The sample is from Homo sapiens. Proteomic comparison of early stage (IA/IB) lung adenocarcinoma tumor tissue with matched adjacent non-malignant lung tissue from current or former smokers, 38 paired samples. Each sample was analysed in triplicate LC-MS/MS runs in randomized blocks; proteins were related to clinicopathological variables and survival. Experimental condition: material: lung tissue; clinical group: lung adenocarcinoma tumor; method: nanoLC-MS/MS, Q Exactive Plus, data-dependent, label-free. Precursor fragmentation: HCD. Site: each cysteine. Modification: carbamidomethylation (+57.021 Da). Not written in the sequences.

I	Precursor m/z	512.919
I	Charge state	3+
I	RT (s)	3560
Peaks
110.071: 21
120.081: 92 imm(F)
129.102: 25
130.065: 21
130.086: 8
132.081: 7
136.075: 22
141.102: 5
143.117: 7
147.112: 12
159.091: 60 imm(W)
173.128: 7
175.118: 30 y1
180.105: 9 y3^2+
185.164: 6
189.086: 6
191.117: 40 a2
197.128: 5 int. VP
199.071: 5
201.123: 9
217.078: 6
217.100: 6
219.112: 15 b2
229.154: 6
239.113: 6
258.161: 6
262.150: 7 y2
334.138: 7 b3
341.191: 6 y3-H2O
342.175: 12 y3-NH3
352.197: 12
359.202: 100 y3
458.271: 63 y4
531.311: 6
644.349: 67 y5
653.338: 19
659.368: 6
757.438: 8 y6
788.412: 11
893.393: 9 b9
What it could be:
#1 AFDTGSSNLWVPSR (confident, 99%)
Mods: none
Formula: C68H101N19O22
Intensity explained: 68%
From protein: Napsin-A (NAPSA, O96009)
Protein positions: 94-107
Observed mass: 1535.735 Da
Order not shown by the fragments: A1-F2, T4-N8